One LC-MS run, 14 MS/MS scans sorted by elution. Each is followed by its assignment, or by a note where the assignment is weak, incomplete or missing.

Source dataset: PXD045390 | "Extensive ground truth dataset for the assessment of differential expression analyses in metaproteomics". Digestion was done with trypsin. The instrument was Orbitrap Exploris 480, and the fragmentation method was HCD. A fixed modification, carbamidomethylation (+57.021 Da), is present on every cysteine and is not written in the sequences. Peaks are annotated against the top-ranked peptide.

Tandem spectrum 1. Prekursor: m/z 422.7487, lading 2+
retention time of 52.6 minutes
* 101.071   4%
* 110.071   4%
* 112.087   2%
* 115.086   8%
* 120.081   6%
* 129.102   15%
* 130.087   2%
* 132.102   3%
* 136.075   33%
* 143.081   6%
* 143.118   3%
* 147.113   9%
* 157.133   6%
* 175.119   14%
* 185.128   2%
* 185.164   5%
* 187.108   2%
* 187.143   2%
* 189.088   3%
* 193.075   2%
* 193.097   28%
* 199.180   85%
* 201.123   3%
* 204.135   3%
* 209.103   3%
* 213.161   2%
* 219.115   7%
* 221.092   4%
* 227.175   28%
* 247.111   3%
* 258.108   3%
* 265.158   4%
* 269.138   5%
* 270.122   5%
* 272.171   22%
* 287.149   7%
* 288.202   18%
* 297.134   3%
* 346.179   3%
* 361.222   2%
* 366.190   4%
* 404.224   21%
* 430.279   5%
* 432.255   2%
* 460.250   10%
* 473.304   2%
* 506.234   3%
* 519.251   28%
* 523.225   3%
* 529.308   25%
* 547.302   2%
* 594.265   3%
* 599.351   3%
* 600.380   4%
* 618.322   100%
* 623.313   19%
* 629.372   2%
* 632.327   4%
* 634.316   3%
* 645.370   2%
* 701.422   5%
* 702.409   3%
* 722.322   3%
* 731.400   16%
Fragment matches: y_1+ at 175.119; y_4+ at 404.224; y_5+ at 519.251; y_6+ at 618.322; y_7+ at 731.400; b_2+ at 227.175; a_2+ at 199.180; int(AA-CO) at 115.086; int(AA) at 143.081; int(IV-CO) at 185.164; int(IV) at 213.161; int(DAA) at 258.108; R-NH3 immonium at 112.087
Top candidate: LIVDAASR
P(correct): 80%

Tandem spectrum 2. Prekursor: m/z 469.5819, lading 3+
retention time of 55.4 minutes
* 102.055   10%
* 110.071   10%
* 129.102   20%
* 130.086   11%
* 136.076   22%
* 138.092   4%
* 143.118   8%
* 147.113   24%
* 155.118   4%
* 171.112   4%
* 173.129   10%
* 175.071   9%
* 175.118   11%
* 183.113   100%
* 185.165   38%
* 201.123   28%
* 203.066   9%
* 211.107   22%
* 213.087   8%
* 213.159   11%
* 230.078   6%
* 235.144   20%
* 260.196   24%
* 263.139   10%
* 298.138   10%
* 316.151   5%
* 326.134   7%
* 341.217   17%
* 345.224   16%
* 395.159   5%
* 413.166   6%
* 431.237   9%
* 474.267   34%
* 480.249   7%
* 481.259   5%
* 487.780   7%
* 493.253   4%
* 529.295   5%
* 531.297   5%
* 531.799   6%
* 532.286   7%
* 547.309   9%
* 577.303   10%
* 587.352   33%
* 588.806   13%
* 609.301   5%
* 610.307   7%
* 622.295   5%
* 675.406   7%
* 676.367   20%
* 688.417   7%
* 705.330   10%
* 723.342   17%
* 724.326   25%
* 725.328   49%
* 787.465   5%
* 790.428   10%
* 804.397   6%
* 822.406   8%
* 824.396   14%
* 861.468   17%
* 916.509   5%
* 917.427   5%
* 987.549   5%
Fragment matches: y_1+ at 147.113; y_2+ at 260.196; y_5+ at 547.309; y_6+ at 675.406; y_7+ at 790.428; y_8+ at 861.468; y_8++ at 431.237; y_9++ at 487.780; y_10++ at 531.297; y_11++ at 588.806; y_1-H2O+ at 129.102; y_1-NH3+ at 130.086; y_5-H2O+ at 529.295; b_2-H2O+ at 211.107; b_3-H2O+ at 326.134; b_4-H2O+ at 413.166; a_1+ at 102.055; a_2+ at 201.123; a_3+ at 316.151; y_10++ iso1 at 531.799
Top candidate: EVDSLADKASEIK isolated at M+2
P(correct): 99%
Formula: C59H101N15O24

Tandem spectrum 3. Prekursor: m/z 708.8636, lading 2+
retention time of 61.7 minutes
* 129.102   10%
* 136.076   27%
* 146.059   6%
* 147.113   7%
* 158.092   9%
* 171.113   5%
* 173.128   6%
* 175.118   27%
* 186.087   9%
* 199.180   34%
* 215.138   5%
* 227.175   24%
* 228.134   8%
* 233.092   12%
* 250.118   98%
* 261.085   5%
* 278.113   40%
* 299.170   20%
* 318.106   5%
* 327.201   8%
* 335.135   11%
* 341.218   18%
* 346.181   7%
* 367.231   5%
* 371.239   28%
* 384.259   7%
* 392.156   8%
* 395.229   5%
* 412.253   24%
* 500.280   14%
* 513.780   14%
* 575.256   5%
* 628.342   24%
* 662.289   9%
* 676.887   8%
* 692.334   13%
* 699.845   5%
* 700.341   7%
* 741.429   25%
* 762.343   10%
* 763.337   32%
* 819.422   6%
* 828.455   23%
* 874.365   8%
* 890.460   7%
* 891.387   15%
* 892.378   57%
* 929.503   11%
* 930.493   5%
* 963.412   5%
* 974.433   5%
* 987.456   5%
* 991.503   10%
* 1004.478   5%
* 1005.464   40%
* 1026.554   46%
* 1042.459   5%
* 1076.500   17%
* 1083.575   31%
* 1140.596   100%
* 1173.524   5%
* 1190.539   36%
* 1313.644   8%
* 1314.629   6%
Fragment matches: y_1+ at 175.118; y_3+ at 346.181; y_5+ at 575.256; y_6+ at 662.289; y_7+ at 763.337; y_8+ at 892.378; y_9+ at 1005.464; y_10+ at 1076.500; y_11+ at 1190.539; b_2+ at 227.175; b_3+ at 341.218; b_4+ at 412.253; y_1-NH3+ at 158.092; y_8-H2O+ at 874.365; y_9-H2O+ at 987.456; y_11-NH3+ at 1173.524; b_4-NH3+ at 395.229; a_2+ at 199.180; a_4+ at 384.259; parent-H2O++ at 699.845; parent-NH3++ at 700.341; int(LNA) at 299.170
Top candidate: ILNALETSNN(+0.98)GNR
P(correct): 80%
Not ruled out: ILNALETSN(+0.98)NGNR (confidence 5%)
The peaks do not settle the modification site.

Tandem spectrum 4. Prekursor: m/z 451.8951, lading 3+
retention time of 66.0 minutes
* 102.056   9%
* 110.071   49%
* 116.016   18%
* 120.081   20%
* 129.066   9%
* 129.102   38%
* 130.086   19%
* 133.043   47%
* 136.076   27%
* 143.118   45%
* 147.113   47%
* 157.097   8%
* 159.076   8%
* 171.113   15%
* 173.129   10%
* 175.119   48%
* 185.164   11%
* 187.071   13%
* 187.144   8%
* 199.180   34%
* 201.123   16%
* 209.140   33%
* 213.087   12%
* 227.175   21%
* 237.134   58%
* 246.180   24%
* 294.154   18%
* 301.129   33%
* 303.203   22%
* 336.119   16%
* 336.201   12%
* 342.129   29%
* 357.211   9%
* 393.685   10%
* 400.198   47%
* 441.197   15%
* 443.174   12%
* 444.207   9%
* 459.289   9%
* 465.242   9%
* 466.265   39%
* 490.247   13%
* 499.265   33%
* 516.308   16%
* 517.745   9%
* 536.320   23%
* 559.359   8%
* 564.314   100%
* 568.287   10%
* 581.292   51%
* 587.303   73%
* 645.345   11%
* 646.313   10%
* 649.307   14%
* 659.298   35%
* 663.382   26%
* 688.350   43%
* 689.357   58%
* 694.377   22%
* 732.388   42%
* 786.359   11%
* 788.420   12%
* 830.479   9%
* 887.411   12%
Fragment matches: y_1+ at 147.113; y_2+ at 246.180; y_3+ at 303.203; y_4+ at 466.265; y_5+ at 581.292; y_6+ at 694.377; b_2+ at 301.129; b_3+ at 400.198; b_4+ at 499.265; b_5+ at 659.298; b_7+ at 887.411; b_7++ at 444.207; y_1-H2O+ at 129.102; y_1-NH3+ at 130.086; int(DYG) at 336.119; int(HVV) at 336.201; H immonium at 110.071; C(cam) immonium at 133.043; Y immonium at 136.076
Top candidate: YHVVCLDYGVK isolated at M+1
P(correct): 99%
Formula: C62H93N15O17S

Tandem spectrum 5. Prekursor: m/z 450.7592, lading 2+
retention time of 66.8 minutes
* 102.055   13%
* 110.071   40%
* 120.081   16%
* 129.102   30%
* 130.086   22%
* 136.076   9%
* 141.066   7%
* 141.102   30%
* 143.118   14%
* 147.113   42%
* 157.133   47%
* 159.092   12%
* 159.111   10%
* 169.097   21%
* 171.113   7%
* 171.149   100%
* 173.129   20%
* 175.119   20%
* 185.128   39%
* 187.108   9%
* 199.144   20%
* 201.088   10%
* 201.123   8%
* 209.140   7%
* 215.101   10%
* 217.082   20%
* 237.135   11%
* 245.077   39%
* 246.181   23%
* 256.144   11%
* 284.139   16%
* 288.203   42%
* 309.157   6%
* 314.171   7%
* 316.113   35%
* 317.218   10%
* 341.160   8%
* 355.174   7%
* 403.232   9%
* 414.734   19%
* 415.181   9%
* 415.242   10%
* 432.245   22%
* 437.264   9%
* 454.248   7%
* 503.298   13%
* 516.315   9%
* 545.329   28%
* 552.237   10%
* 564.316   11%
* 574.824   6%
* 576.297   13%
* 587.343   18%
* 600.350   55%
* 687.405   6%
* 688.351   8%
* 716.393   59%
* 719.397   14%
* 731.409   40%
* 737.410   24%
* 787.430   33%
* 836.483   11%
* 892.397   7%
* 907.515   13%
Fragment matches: y_1+ at 147.113; y_2+ at 246.181; y_4+ at 432.245; y_5+ at 545.329; y_6+ at 731.409; y_7++ at 414.734; b_2+ at 169.097; b_3+ at 355.174; y_1-H2O+ at 129.102; y_1-NH3+ at 130.086; a_2+ at 141.102; E immonium at 102.055; W immonium at 159.092
Top candidate: APWIGEVK isolated at M+1
P(correct): 90%
Formula: C43H66N10O11
Apparently also in the isolation window: LAEALDIR (2+), giving y_1+ at 175.119; b_2+ at 185.128; y_2+ at 288.203; b_3+ at 314.171; y_3+ at 403.232; y_4+ at 516.315; y_6+ at 716.393; y_7+ at 787.430

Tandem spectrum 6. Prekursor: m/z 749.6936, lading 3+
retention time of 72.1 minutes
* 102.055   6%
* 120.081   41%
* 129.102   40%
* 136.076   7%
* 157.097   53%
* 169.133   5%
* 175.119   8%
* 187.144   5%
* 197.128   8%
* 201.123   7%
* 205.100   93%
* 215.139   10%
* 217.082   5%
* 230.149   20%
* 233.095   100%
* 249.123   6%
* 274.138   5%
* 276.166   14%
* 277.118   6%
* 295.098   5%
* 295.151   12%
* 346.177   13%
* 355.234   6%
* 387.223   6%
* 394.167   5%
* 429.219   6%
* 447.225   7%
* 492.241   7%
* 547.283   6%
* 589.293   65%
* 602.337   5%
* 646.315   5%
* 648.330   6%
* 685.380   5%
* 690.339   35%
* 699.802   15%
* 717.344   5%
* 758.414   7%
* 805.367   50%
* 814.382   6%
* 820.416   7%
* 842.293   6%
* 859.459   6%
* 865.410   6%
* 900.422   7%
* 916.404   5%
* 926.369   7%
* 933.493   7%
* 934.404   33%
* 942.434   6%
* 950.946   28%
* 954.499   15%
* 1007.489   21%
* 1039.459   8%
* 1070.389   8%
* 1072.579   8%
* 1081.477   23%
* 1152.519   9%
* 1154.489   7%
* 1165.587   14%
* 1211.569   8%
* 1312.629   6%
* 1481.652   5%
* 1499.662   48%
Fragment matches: y_1+ at 175.119; y_2+ at 276.166; y_4+ at 492.241; y_5+ at 589.293; y_5++ at 295.151; y_6+ at 690.339; y_7+ at 805.367; y_8+ at 934.404; y_9+ at 1081.477; y_10+ at 1152.519; y_13+ at 1499.662; y_14++ at 814.382; y_16++ at 900.422; y_17++ at 950.946; y_18++ at 1007.489; b_2+ at 233.095; b_3+ at 346.177; b_4+ at 447.225; b_11+ at 1165.587; y_8-H2O+ at 916.404; y_13-H2O+ at 1481.652; y_17-NH3++ at 942.434; b_4-H2O+ at 429.219; a_2+ at 205.100; int(IT-CO) at 187.144; int(IT-H2O) at 197.128; int(IT) at 215.139; int(DT) at 217.082; int(TK) at 230.149; int(FE-CO) at 249.123; int(TAT) at 274.138; int(FE) at 277.118; int(ITAT) at 387.223; E immonium at 102.055; F immonium at 120.081; Y immonium at 136.076
Top candidate: TMITATKPSYAFEDTPSETR isolated at M+1
P(correct): 99%
Formula: C97H152N24O35S
Species: Rhizobium johnstonii

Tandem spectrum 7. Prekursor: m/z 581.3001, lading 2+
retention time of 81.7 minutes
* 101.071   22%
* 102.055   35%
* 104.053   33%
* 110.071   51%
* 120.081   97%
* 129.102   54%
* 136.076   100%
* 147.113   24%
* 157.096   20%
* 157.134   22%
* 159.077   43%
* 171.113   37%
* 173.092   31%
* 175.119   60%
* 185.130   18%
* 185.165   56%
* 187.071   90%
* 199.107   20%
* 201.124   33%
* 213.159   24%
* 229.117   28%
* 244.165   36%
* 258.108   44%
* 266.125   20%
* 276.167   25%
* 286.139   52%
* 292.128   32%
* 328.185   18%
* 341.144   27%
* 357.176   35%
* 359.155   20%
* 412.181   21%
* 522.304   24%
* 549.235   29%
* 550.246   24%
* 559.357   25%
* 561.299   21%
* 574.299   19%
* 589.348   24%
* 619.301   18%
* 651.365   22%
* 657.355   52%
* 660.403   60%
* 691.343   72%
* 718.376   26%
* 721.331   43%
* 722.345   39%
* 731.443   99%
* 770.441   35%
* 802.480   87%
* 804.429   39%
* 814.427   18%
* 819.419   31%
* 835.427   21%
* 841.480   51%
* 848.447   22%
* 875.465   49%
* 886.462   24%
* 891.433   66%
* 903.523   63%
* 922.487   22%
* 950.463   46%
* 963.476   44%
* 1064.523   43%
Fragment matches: y_1+ at 147.113; y_7+ at 691.343; y_8+ at 804.429; y_9+ at 875.465; b_3+ at 286.139; b_4+ at 357.176; y_1-H2O+ at 129.102; E immonium at 102.055; M immonium at 104.053
Top candidate: DGIAIGAGEMVK isolated at M+1
P(correct): 70%

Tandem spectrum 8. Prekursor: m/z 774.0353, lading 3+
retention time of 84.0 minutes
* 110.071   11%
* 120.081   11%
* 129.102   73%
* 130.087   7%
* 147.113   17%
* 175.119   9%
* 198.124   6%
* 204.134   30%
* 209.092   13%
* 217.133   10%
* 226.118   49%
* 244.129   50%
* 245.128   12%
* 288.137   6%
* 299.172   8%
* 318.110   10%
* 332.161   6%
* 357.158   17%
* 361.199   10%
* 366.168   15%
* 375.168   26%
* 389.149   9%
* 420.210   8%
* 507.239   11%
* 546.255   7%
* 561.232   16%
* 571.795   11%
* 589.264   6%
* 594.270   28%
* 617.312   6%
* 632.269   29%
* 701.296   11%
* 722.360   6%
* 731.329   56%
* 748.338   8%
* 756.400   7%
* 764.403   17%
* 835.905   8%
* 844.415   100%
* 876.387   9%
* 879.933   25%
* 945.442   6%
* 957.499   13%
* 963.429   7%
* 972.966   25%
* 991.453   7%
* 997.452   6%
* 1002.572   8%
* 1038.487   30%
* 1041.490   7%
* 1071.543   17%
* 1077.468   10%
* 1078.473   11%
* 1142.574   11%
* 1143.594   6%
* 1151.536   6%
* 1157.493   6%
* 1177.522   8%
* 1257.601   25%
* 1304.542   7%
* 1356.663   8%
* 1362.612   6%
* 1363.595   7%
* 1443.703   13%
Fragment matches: y_1+ at 147.113; y_2+ at 204.134; y_4+ at 420.210; y_5+ at 507.239; y_6+ at 594.270; y_7+ at 731.329; y_7++ at 366.168; y_8+ at 844.415; y_9+ at 957.499; y_10+ at 1071.543; y_11+ at 1142.574; y_11++ at 571.795; y_12+ at 1257.601; y_13+ at 1356.663; y_14+ at 1443.703; y_14++ at 722.360; y_17++ at 879.933; y_19++ at 972.966; y_20++ at 1038.487; b_2+ at 244.129; b_3+ at 375.168; b_5+ at 561.232; b_6+ at 632.269; b_8+ at 876.387; b_9+ at 963.429; b_11+ at 1177.522; b_11++ at 589.264; b_13+ at 1362.612; y_1-H2O+ at 129.102; y_1-NH3+ at 130.087; y_16-NH3++ at 835.905; b_2-H2O+ at 226.118; b_3-H2O+ at 357.158; b_21-NH3++ at 1078.473; int(PF-CO) at 217.133; int(PF) at 245.128; int(ANL) at 299.172; int(MGE) at 318.110; int(PFS) at 332.161; int(MGEA) at 389.149; int(PFSVD) at 546.255; H immonium at 110.071; F immonium at 120.081
Top candidate: DKMGEAPFSVDANLLHSSSEGK isolated at M+1
P(correct): 99%
Formula: C98H155N27O36S

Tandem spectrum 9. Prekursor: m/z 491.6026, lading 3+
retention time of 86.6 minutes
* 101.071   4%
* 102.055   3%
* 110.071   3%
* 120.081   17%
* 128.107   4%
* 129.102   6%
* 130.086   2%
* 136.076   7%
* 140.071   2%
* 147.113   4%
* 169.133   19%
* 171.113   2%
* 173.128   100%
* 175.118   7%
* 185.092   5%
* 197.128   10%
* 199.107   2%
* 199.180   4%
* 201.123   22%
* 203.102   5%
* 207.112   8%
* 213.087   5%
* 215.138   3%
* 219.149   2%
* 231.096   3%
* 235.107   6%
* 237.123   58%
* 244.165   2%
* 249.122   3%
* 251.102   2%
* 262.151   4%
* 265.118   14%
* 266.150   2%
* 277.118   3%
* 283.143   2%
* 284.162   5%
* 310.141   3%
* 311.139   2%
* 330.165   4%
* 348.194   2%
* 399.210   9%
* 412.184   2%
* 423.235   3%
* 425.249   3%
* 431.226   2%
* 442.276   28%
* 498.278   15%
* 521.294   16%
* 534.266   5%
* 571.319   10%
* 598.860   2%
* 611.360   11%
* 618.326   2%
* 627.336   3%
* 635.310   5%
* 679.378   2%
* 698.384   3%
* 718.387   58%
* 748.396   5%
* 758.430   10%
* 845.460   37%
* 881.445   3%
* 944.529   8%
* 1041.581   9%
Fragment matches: y_1+ at 175.118; y_2+ at 262.151; y_3+ at 399.210; y_4+ at 498.278; y_5+ at 611.360; y_6+ at 758.430; y_7+ at 845.460; y_7++ at 423.235; y_8+ at 944.529; y_9+ at 1041.581; y_9++ at 521.294; b_2+ at 201.123; b_3+ at 330.165; b_6+ at 627.336; a_2+ at 173.128; int(PV-CO) at 169.133; int(TP-CO) at 171.113; int(PV) at 197.128; int(TP) at 199.107; int(ET-CO) at 203.102; int(SF-CO) at 207.112; int(ET-H2O) at 213.087; int(ET) at 231.096; int(SF) at 235.107; int(PVS-H2O) at 266.150; int(PVS) at 284.162; int(SFI) at 348.194; int(PVSF) at 431.226; E immonium at 102.055; H immonium at 110.071; F immonium at 120.081
Top candidate: SIETPVSFIVHSR isolated at M+1
P(correct): 99%
Formula: C66H106N18O20

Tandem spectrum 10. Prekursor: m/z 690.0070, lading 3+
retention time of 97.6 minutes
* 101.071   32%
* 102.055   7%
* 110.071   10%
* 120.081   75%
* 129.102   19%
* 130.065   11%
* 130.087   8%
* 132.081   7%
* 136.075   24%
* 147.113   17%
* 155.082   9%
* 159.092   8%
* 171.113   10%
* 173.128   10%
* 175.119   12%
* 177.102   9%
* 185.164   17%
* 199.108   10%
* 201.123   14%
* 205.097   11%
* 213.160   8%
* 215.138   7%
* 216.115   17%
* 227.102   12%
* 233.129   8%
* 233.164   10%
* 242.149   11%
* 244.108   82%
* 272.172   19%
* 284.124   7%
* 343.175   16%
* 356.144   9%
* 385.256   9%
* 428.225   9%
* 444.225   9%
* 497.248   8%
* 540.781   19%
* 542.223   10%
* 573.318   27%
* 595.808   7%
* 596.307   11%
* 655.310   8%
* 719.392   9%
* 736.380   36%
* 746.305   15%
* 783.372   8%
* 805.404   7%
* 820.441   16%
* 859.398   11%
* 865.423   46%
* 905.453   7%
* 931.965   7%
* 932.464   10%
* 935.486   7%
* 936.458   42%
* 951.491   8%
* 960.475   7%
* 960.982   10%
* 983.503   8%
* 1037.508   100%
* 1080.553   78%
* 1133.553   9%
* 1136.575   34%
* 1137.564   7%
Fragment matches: y_1+ at 147.113; y_6+ at 719.392; y_7+ at 820.441; y_8+ at 983.503; y_9+ at 1080.553; y_9++ at 540.781; y_15++ at 931.965; y_16++ at 960.475; b_2+ at 205.097; b_7+ at 859.398; y_1-H2O+ at 129.102; y_1-NH3+ at 130.087; y_10-H2O++ at 595.808; b_5-H2O+ at 542.223; a_2+ at 177.102; int(GPE) at 284.124; int(PEE) at 356.144; int(WLQ) at 428.225; int(PEEWL) at 655.310; Q immonium at 101.071; E immonium at 102.055; F immonium at 120.081; Y immonium at 136.075; W immonium at 159.092; y_10-H2O++ iso1 at 596.307; y_15++ iso1 at 932.464; y_16++ iso1 at 960.982
Top candidate: FGPEEWLQPYTDKTVEK isolated at M+1
P(correct): 99%
Formula: C96H139N21O30

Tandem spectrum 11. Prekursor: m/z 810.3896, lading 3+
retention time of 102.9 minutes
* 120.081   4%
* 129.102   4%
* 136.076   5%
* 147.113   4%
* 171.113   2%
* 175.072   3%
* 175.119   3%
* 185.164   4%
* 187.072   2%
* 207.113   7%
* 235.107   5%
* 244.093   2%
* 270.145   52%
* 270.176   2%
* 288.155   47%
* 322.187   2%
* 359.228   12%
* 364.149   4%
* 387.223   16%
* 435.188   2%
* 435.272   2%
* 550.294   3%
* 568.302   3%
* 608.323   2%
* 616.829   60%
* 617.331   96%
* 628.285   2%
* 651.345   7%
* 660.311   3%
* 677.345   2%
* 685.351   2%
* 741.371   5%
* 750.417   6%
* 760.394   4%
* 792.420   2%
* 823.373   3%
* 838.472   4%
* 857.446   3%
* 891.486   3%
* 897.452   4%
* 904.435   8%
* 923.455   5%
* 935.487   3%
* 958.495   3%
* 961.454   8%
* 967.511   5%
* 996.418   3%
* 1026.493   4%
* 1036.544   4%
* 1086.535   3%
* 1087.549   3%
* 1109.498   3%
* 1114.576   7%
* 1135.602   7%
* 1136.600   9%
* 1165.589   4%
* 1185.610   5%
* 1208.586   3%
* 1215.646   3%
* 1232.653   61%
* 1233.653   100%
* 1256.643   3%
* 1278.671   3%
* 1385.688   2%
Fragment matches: y_1+ at 175.119; y_2+ at 322.187; y_3+ at 435.272; y_4+ at 550.294; y_5+ at 651.345; y_6+ at 750.417; y_7+ at 897.452; y_8+ at 1026.493; b_2+ at 244.093; b_5+ at 628.285; b_6+ at 741.371; b_7+ at 904.435; b_8+ at 961.454; F immonium at 120.081; Y immonium at 136.076
Top candidate: QDRPMLYGPTNEEM(+15.99)VTDIFR isolated at M+1
P(correct): 85%
Formula: C104H162N28O35S2

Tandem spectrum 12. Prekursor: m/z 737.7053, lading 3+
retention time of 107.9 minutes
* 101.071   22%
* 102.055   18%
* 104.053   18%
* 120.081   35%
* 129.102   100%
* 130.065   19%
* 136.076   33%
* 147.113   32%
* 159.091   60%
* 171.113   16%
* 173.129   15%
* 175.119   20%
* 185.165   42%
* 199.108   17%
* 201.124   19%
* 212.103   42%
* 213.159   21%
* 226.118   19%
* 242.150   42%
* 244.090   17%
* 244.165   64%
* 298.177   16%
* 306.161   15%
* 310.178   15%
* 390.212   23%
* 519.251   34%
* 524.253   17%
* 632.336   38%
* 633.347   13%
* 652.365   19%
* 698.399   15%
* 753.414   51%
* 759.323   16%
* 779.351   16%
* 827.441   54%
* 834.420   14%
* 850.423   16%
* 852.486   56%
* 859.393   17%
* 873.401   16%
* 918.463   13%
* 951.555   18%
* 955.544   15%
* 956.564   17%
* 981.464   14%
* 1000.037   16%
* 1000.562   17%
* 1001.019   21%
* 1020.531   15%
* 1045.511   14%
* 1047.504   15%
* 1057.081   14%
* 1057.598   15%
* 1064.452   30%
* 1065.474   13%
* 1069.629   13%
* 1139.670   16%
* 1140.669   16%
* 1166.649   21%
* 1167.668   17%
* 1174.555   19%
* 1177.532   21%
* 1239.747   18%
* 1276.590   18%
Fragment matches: y_1+ at 147.113; y_2+ at 310.178; y_5+ at 652.365; y_6+ at 753.414; y_7+ at 852.486; y_8+ at 951.555; y_11+ at 1166.649; b_3+ at 242.150; b_9+ at 859.393; y_1-H2O+ at 129.102; a_2+ at 101.071; Y immonium at 136.076; W immonium at 159.091
Top candidate: GAIYN(+0.98)GPQGWGGTVVTTQLYK
P(correct): 80%
Not ruled out: GAIYNGPQ(+0.98)GWGGTVVTTQLYK (confidence 10%)

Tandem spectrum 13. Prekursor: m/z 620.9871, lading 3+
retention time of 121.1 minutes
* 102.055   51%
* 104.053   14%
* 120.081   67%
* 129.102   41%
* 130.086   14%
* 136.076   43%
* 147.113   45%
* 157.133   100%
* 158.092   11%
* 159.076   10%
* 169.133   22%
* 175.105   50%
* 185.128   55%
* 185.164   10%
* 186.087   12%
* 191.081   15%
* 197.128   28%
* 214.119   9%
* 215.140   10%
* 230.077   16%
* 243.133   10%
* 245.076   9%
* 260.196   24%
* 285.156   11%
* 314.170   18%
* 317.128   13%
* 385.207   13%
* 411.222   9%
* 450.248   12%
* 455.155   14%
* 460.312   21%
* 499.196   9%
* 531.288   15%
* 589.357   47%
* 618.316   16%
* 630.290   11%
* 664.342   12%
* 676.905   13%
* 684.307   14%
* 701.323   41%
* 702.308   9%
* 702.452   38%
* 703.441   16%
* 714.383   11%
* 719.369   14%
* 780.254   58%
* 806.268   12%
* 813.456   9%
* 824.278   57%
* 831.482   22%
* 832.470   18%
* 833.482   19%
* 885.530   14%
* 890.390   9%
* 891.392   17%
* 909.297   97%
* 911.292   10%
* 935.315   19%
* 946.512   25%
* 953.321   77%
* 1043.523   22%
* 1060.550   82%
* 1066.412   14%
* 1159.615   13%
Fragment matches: y_1+ at 147.113; y_2+ at 260.196; y_4+ at 460.312; y_5+ at 589.357; y_7+ at 831.482; y_8+ at 946.512; y_9+ at 1060.550; y_10+ at 1159.615; b_2+ at 185.128; b_3+ at 314.170; b_4+ at 385.207; b_6+ at 630.290; b_7+ at 701.323; y_1-H2O+ at 129.102; y_1-NH3+ at 130.086; y_9-NH3+ at 1043.523; y_12-NH3++ at 664.342; b_7-NH3+ at 684.307; a_2+ at 157.133; int(NAV) at 285.156; int(AMN) at 317.128; E immonium at 102.055; M immonium at 104.053
Top candidate: ALEAMNAVNDEIESLIK isolated at M+1
P(correct): 99%
Formula: C79H134N20O29S

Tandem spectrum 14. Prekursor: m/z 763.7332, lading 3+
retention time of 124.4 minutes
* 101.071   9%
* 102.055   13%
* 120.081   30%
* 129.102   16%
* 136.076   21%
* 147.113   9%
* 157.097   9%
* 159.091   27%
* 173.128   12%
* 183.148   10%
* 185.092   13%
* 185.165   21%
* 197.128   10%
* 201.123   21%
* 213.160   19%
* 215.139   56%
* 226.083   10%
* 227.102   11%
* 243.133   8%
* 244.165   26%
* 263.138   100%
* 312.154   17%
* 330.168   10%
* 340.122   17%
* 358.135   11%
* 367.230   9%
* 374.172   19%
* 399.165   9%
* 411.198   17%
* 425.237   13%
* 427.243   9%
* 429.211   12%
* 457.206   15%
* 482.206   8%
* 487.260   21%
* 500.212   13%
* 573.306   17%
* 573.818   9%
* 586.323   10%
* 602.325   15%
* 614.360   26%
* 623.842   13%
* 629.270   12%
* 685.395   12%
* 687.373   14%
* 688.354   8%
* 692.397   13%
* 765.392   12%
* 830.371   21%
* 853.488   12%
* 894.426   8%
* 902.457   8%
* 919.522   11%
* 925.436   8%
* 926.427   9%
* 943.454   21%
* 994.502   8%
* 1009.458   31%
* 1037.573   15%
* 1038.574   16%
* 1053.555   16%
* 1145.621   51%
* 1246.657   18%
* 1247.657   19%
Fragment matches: y_1+ at 147.113; y_2+ at 244.165; y_6+ at 692.397; y_8+ at 919.522; y_10+ at 1145.621; y_10++ at 573.306; y_11+ at 1246.657; y_11++ at 623.842; b_3+ at 358.135; b_4+ at 457.206; b_7+ at 830.371; b_8+ at 943.454; y_1-H2O+ at 129.102; b_2-H2O+ at 226.083; b_3-H2O+ at 340.122; b_8-H2O+ at 925.436; b_8-NH3+ at 926.427; a_1+ at 102.055; a_4+ at 429.211; int(PFE) at 374.172; int(PFELV) at 586.323; int(PFELVT) at 687.373; F immonium at 120.081; Y immonium at 136.076; y_11+ iso1 at 1247.657
Top candidate: ENNVPFELVTPENIATYLPK isolated at M+1
P(correct): 99%
Formula: C105H162N24O33